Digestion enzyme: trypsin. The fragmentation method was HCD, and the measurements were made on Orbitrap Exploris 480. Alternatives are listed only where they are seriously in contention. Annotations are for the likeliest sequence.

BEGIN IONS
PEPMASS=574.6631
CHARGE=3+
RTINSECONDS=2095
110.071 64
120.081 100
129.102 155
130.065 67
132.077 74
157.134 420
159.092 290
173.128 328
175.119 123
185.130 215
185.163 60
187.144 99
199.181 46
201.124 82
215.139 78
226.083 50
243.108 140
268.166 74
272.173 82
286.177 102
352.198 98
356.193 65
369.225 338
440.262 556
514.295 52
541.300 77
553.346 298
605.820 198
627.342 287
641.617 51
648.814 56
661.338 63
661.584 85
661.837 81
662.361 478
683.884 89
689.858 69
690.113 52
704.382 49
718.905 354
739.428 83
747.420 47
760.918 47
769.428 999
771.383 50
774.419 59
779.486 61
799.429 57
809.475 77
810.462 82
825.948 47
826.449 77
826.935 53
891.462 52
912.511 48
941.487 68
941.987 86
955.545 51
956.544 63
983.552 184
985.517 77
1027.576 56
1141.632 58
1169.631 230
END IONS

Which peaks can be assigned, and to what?
769.428,y13^2+
440.262,y4
662.361,y11^2+
157.134,a2
718.905,y12^2+
369.225,y3
553.346,y5
159.092,immonium W
1169.631,b10
185.130,b2
605.820,y10^2+
983.552,b9
175.119,y1
286.177,b3
187.144,LT-CO internal
352.198,y3-NH3
739.428,y6
272.173,y2
810.462,y7
215.139,LT internal
541.300,y9^2+
268.166,b3-H2O
1141.632,a10
912.511,b8
760.918,y13-NH3^2+

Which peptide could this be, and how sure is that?
ALTLLERDAWIAPPR, probability 99%

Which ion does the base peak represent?
The ion observed at m/z 769.428 is y13^2+. It represents the last 13 residues (TLLERDAWIAPPR), charge 2+.

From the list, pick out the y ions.
y1, y2, y3, y4, y5, y6, y7, y9, y10, y11, y12 and y13.